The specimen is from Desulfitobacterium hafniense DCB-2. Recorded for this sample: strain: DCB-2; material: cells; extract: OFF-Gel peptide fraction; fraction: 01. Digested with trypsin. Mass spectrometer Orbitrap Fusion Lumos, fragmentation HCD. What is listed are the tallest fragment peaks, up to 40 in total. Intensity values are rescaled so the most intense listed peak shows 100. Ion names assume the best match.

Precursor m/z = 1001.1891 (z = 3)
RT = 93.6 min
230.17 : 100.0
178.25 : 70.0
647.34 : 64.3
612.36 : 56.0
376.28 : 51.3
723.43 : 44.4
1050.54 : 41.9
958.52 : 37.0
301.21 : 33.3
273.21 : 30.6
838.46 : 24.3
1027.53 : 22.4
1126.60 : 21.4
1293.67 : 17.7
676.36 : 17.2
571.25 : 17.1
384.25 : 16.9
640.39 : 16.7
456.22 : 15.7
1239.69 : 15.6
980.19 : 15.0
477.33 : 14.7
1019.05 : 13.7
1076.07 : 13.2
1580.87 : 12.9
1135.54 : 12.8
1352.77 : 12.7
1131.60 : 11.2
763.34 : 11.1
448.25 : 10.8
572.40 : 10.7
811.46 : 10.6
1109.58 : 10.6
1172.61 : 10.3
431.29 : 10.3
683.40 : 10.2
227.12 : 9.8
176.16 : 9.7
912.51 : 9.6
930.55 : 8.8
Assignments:
* 230.17 = tag ion
* 612.36 = b4-CH4SO
* 376.28 = y1
* 723.43 = y4-CH4SO
* 1050.54 = y7-CH4SO
* 301.21 = b1
* 273.21 = a1
* 838.46 = y5-CH4SO
* 1027.53 = b8-CH4SO
* 1126.60 = b9-CH4SO
* 1293.67 = y9-CH4SO
* 676.36 = b4
* 384.25 = b2-CH4SO
* 640.39 = y3
* 456.22 = internal-DSRP
* 1239.69 = b10-CH4SO
* 477.33 = y2
* 1352.77 = b11-CH4SO
* 448.25 = b2
* 811.46 = b6-CH4SO
* 683.40 = b5-CH4SO
Call: [+229.1629]-AM[+15.9949]LDAQESVIILDSRPDDM[+15.9949]YTK[+229.1629]
Confidence: probable
Molecular formula: C123[13C]8H215N29[15N]2O44S2
Calculated monoisotopic mass: 3000.5190 Da
Error: +8.8 ppm
Bonds covered: 6 of 21